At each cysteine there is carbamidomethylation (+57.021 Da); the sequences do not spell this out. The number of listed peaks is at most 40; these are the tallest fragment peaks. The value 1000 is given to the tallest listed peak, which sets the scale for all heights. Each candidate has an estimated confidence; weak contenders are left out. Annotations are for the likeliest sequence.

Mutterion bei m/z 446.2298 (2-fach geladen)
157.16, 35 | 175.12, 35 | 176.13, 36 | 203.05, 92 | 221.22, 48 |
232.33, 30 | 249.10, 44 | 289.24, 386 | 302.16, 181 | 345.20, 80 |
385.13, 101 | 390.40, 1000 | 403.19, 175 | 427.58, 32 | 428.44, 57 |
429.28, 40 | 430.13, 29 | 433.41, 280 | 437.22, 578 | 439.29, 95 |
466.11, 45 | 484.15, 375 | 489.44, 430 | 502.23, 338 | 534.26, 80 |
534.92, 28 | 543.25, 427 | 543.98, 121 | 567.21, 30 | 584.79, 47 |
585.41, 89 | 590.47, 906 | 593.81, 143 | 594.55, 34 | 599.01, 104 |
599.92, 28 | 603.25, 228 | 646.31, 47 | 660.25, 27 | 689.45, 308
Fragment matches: 232.33 y2 +GR | 289.24 y3 +G | 390.40 y4 +T | 489.44 y5 +V | 590.47 y6 +T | 689.45 y7 +V | 345.20 y7^2 | 203.05 b2 +SD | 302.16 b3 +V | 403.19 b4 +T | 502.23 b5 +V | 603.25 b6 +T | 660.25 b7 +G | 157.16 y1-18 | 385.13 b4-18 | 585.41 b6-18 | 437.22 precursor-18^2
Proposed peptide: SDVTVTGGR
Certainty: confident, 99%
PTMs: none; Mass error: -0.8 ppm; Share of listed intensity explained: 69%

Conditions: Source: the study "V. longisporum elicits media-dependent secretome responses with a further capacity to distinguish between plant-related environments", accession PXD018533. The material is from Verticillium longisporum. Recorded for this sample: strain: Vl43; material: culture supernatant (exoproteome); medium: simulated xylem medium; time: 4 days in test medium after 4 days pre-culture. The protease here was trypsin. Instrument: LTQ Orbitrap Velos (fragmentation by CID). MS2 resolution: low (0.5 m/z tolerance).